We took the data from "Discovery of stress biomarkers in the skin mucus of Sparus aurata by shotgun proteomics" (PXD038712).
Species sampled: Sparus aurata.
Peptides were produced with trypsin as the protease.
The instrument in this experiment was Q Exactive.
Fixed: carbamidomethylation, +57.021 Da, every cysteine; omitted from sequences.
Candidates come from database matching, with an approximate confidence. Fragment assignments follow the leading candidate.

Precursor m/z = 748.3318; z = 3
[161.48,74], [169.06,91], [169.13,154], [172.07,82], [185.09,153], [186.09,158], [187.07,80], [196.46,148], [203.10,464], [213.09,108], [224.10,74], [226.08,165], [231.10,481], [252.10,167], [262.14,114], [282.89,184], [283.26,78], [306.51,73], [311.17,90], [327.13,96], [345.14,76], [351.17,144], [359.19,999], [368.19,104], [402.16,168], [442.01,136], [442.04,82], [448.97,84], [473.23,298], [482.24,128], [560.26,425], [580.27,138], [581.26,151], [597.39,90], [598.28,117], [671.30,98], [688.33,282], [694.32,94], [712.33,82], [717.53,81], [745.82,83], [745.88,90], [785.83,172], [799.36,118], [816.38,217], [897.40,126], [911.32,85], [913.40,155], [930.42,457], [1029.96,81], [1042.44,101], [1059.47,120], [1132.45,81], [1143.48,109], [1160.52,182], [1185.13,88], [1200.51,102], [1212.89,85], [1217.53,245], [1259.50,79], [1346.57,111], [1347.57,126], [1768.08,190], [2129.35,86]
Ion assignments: 169.06 = int EG-H2O, 172.07 = int NG, 186.09 = int GQ, 187.07 = int EG, 203.10 = a2, 213.09 = b2-H2O, 231.10 = b2, 262.14 = y2, 311.17 = int PVN, 327.13 = b3-H2O, 345.14 = b3, 359.19 = y3, 368.19 = int NGPV, 402.16 = b4, 473.23 = y4, 560.26 = y5, 580.27 = b6-H2O, 581.26 = b6-NH3, 598.28 = b6, 671.30 = y6-NH3, 688.33 = y6, 694.32 = b7-H2O, 712.33 = b7, 799.36 = y7-NH3, 816.38 = y7, 897.40 = b9, 913.40 = y8-NH3, 930.42 = y8, 1042.44 = y9-NH3, 1059.47 = y9, 1143.48 = y10-NH3, 1160.52 = y10, 1200.51 = y11-NH3, 1217.53 = y11, 1346.57 = y12, 1347.57 = y12 13C
Sequences that fit: {"TENGPVNGQEGTENQQSNPDK": "confident, 99%"}
Formula: C88H139N29O40
Precursor error: +0.1 ppm
Bonds covered: 16 of 20
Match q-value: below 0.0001
Species: Sparus aurata
Stretches of unproven order: T1-E2, P5-V6, G8-Q9, D20-K21